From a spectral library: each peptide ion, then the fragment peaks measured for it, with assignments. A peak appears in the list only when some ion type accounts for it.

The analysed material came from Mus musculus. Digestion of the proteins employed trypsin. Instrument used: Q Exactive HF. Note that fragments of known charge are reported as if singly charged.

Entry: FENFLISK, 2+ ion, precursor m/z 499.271
147.113=21% [y1]
216.134=5% [y2-H2O]
234.124=10% [internal NF-CO]
234.145=39% [y2]
244.092=3% [internal EN]
249.123=94% [a2]
262.119=25% [internal NF]
277.118=44% [b2]
347.228=24% [y3]
373.150=8% [b3-H2O]
375.202=61% [internal NFL]
391.161=24% [b3]
460.315=15% [y4]
488.286=4% [internal NFLI]
504.243=10% [internal ENFL]
607.380=21% [y5]
704.398=4% [y6-NH3]
721.423=100% [y6]
850.468=50% [y7]
Probability: 99%

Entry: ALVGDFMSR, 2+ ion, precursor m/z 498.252
157.097=4% [internal VG]
157.133=56% [a2]
158.092=3% [y1-NH3]
175.119=23% [y1]
185.128=39% [b2]
185.165=11% [internal LV-CO]
213.159=2% [internal LV]
245.124=3% [y2-NH3]
262.151=5% [y2]
272.124=6% [internal VGD]
320.124=2% [internal GDF]
393.190=3% [y3]
540.260=43% [y4]
655.286=15% [y5]
712.308=100% [y6]
811.376=99% [y7]
Probability: 99%